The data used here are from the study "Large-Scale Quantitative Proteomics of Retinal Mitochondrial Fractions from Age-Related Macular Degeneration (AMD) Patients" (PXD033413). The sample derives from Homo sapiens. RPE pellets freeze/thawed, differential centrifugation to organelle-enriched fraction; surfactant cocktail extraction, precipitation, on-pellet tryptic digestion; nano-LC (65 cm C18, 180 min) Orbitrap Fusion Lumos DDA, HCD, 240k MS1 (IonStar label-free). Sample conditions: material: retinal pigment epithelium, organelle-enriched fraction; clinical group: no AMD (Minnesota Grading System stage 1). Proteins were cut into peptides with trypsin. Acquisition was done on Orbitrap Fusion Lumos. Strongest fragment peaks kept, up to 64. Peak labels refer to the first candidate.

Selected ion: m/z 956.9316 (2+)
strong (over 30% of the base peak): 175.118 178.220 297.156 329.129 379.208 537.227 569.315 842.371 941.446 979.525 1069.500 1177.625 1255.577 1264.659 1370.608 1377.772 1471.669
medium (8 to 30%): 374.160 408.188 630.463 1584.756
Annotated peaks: [(175.118, "y1 +R"), (569.315, "y5"), (941.446, "y8 +QED"), (1069.500, "y9 +Q"), (1255.577, "y10 +W"), (1370.608, "y11 +D"), (1471.669, "y12 +T"), (1584.756, "y13 +I"), (329.129, "b3 +APC[Carbamidomethyl]")]
Peptide call: APC[Carbamidomethyl]ITDWQQEDGTVHR
How sure: almost certain, 99%
Modified residues: carbamidomethylation on C3 | Elemental formula: C80H121N25O28S | Precursor mass error: -2.5 ppm | Intensity explained: 45% | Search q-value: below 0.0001 | Taxon: Homo sapiens | Observed mass: 1911.849 Da | Residues the ladder does not order: A1-C3, Q9-D11, G12-H15